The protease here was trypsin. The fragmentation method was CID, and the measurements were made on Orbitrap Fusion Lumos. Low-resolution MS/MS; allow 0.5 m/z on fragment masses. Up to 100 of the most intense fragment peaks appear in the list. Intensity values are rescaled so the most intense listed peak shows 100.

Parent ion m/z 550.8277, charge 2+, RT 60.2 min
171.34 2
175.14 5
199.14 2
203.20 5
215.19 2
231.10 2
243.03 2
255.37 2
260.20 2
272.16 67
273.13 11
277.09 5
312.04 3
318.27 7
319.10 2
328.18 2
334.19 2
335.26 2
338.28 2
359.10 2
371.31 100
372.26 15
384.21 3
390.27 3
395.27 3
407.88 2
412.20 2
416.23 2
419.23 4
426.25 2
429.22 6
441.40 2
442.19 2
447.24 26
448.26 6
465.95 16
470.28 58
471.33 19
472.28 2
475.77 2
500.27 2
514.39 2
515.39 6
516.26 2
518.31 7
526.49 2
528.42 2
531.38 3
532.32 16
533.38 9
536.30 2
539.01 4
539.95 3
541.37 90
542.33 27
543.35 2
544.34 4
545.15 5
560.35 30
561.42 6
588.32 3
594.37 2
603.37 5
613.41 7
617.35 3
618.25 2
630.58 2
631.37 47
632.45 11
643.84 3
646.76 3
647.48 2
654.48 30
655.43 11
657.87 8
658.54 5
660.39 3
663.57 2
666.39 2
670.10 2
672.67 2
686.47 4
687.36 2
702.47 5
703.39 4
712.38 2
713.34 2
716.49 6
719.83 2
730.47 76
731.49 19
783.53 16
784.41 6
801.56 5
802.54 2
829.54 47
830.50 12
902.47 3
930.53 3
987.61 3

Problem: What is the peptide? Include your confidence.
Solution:
1. LGFELAVVPR	99%

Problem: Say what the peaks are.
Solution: 175.14: y1 | 272.16: y2 | 318.27: b3 | 371.31: y3 | 372.26: y3 M+1 | 419.23: a4 | 429.22: b4-H2O | 447.24: b4 | 448.26: b4 M+1 | 465.95: y8++ | 470.28: y4 | 471.33: y4 M+1 | 532.32: a5 | 541.37: y5 | 560.35: b5 | 561.42: b5 M+1 | 603.37: a6 | 613.41: b6-H2O | 631.37: b6 | 632.45: b6 M+1 | 654.48: y6 | 655.43: y6 M+1 | 702.47: a7 | 712.38: b7-H2O | 730.47: b7 | 731.49: b7 M+1 | 783.53: y7 | 784.41: y7 M+1 | 801.56: a8 | 829.54: b8 | 830.50: b8 M+1 | 930.53: y8 | 987.61: y9

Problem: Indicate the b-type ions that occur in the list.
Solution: b3, b4, b5, b6, b7 and b8.

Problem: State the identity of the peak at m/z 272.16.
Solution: The ion at m/z 272.16 is y2, corresponding to the last 2 residues (PR), charge 1+.

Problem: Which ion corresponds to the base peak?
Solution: The peak at m/z 371.31 belongs to y3, i.e. the last 3 residues (VPR), charge 1+.

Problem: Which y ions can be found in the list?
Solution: y1, y2, y3, y4, y5, y6, y7, y8 and y9.